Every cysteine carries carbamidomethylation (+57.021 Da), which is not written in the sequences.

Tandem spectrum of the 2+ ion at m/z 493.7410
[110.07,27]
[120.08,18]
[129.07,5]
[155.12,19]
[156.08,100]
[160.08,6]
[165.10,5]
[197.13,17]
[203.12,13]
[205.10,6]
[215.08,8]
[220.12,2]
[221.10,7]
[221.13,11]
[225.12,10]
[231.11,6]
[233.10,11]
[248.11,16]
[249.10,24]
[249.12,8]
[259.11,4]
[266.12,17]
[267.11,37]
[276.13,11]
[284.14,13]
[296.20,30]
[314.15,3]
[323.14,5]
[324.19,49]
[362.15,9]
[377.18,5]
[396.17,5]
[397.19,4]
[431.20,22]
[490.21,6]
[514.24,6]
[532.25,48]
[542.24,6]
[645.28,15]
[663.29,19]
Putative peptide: [Gln->pyro-Glu]-QLVMTFQH, 99%
Mods: cyclisation to pyroglutamate on the N-terminus
Formula: C45H67N11O12S
Mass error: -1.7 ppm
Matched intensity: 81%
Protein's organism: Homo sapiens
Assigned peaks: 110.07: immonium H; 120.08: immonium F; 156.08: y1; 197.13: a2; 203.12: VM-CO internal; 205.10: MT-CO internal; 215.08: MT-H2O internal; 221.13: TF-CO internal; 225.12: b2; 231.11: VM internal; 233.10: MT internal; 249.12: TF internal; 266.12: y2-H2O; 267.11: y2-NH3; 276.13: FQ internal; 284.14: y2; 296.20: a3; 323.14: y5-H2O^2; 324.19: b3; 377.18: TFQ internal; 431.20: y3; 514.24: y4-H2O; 532.25: y4; 645.28: y5-H2O; 663.29: y5

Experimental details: Sample origin: Homo sapiens. These are HCD spectra.